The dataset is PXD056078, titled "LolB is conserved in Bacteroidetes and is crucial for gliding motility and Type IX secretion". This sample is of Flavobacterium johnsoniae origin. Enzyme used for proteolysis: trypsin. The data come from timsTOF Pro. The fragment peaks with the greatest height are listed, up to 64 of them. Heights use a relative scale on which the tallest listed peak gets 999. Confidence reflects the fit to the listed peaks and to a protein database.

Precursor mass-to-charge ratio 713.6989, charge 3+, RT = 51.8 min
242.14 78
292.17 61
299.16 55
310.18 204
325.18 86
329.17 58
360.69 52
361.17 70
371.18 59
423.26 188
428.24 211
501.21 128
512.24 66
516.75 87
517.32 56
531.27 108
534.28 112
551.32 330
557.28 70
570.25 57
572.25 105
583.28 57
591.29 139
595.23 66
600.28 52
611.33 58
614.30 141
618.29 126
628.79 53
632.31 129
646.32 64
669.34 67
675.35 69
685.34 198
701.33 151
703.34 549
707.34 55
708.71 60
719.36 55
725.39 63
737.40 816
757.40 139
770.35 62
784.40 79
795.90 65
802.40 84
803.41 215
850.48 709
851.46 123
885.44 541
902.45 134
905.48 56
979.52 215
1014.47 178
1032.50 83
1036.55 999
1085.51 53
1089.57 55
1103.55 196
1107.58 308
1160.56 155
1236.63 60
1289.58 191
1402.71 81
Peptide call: LAGMTGTAVTEAGELWQIYK [0.99]
Molecular formula: C96H151N23O30S; Monoisotopic mass: 2138.0718 Da; Precursor error: +1.4 ppm; Intensity explained: 66%; Protein's organism: Flavobacterium johnsoniae; Precursor neutral mass: 2138.075 Da
Annotated peaks: 310.18 [y2] | 423.26 [y3] | 551.32 [y4] | 737.40 [y5] | 850.48 [y6] | 979.52 [y7] | 1036.55 [y8] | 1107.58 [y9] | 1236.63 [y10] | 669.34 [y11(2+)] | 632.31 [b7] | 703.34 [b8] | 802.40 [b9] | 1032.50 [b11] | 1103.55 [b12] | 1160.56 [b13] | 292.17 [y2-H2O] | 360.69 [y5-NH3(2+)] | 1089.57 [y9-H2O] | 795.90 [y14-H2O(2+)] | 614.30 [b7-H2O] | 685.34 [b8-H2O] | 784.40 [b9-H2O] | 885.44 [b10-H2O] | 1085.51 [b12-H2O] | 675.35 [a8] | 591.29 [internal WQIY]